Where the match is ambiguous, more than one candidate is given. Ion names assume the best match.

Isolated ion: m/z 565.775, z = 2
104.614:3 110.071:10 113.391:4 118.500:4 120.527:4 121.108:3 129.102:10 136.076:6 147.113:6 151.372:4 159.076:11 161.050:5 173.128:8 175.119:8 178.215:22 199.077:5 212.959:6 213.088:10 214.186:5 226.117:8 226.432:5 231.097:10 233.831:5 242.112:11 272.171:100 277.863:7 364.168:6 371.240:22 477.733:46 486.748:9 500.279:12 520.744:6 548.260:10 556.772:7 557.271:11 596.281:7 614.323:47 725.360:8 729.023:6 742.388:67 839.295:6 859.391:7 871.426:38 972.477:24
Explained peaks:
y1 175.119
y2 272.171
y3 371.240
y4 500.279
y5 614.323
y6 742.388
y7 871.426
y8 972.477
y8²⁺ 486.748
b2 159.076
b8 859.391
y6-NH3 725.360
y8-H2O²⁺ 477.733
b3-H2O 242.112
precursor-H2O²⁺ 556.772
precursor-NH3²⁺ 557.271
TE-H2O internal 213.088
TE internal 231.097
Candidate sequences:
1) ASTEQNEVPR (prob. 99%)
Molecular formula: C45H75N15O19
Theoretical neutral mass: 1129.5364 Da
Matched intensity: 72%
Neutral mass: 1129.535 Da
Cleavage: one end was not made by the enzyme
Residues whose order the peaks leave open: A1-S2

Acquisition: Recorded for this sample: run type: standard; material: synthetic tryptic peptide pool. The instrument was Orbitrap Fusion ETD, and the fragmentation method was HCD. The sample consists of synthetic peptides.